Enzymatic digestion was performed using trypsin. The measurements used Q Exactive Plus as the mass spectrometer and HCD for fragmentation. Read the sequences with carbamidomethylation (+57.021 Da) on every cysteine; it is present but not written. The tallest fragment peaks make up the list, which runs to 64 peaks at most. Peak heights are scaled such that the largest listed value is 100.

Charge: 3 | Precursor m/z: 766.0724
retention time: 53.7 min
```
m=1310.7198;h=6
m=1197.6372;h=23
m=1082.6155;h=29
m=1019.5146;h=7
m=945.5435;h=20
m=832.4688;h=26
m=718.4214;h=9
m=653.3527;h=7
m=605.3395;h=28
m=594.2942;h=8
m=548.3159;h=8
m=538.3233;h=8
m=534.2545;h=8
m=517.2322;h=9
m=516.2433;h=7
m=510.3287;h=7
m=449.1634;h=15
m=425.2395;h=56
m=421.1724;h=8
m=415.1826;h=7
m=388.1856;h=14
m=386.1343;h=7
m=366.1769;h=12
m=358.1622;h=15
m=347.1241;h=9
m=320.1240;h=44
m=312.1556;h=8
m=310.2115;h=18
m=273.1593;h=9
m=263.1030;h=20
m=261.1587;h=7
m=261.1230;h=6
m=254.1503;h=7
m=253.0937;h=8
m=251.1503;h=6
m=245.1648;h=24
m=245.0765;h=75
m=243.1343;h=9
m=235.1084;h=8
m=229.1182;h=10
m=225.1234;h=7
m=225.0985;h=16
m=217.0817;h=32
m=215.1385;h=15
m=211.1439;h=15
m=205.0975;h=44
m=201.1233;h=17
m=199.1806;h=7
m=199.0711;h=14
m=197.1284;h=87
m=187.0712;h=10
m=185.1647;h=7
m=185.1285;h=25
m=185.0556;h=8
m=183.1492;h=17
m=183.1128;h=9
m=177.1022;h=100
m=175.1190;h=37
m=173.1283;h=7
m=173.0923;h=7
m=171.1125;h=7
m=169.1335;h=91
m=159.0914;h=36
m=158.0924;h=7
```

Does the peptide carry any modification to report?
The answer is no.

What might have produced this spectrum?
- GFDELPVLDIDHINIGPYIR (0.99)

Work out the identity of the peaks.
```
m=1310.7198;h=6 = y11
m=1197.6372;h=23 = y10
m=1082.6155;h=29 = y9
m=1019.5146;h=7 = none
m=945.5435;h=20 = y8
m=832.4688;h=26 = y7
m=718.4214;h=9 = y6
m=653.3527;h=7 = int(PVLDID)
m=605.3395;h=28 = y5
m=594.2942;h=8 = none
m=548.3159;h=8 = y4
m=538.3233;h=8 = int(PVLDI)
m=534.2545;h=8 = none
m=517.2322;h=9 = none
m=516.2433;h=7 = none
m=510.3287;h=7 = none
m=449.1634;h=15 = b4
m=425.2395;h=56 = int(PVLD)
m=421.1724;h=8 = a4
m=415.1826;h=7 = none
m=388.1856;h=14 = none
m=386.1343;h=7 = none
m=366.1769;h=12 = int(IDH)
m=358.1622;h=15 = int(DEL)
m=347.1241;h=9 = none
m=320.1240;h=44 = b3
m=312.1556;h=8 = none
m=310.2115;h=18 = int(LPV)
m=273.1593;h=9 = none
m=263.1030;h=20 = none
m=261.1587;h=7 = none
m=261.1230;h=6 = none
m=254.1503;h=7 = none
m=253.0937;h=8 = none
m=251.1503;h=6 = none
m=245.1648;h=24 = none
m=245.0765;h=75 = none
m=243.1343;h=9 = none
m=235.1084;h=8 = none
m=229.1182;h=10 = none
m=225.1234;h=7 = none
m=225.0985;h=16 = none
m=217.0817;h=32 = none
m=215.1385;h=15 = none
m=211.1439;h=15 = none
m=205.0975;h=44 = b2
m=201.1233;h=17 = none
m=199.1806;h=7 = none
m=199.0711;h=14 = none
m=197.1284;h=87 = none
m=187.0712;h=10 = none
m=185.1647;h=7 = none
m=185.1285;h=25 = none
m=185.0556;h=8 = none
m=183.1492;h=17 = none
m=183.1128;h=9 = none
m=177.1022;h=100 = a2
m=175.1190;h=37 = y1
m=173.1283;h=7 = none
m=173.0923;h=7 = none
m=171.1125;h=7 = none
m=169.1335;h=91 = none
m=159.0914;h=36 = none
m=158.0924;h=7 = y1-NH3
```

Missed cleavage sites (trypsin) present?
There are none.

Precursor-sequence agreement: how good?
The expected m/z is 766.0706, making the error +2.4 ppm.

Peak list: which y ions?
y1, y4, y5, y6, y7, y8, y9, y10 and y11.

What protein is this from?
DNA-directed RNA polymerase subunit beta (rpoB, A0ABX6EIZ4, Methylocystis rosea), residues 341 to 360.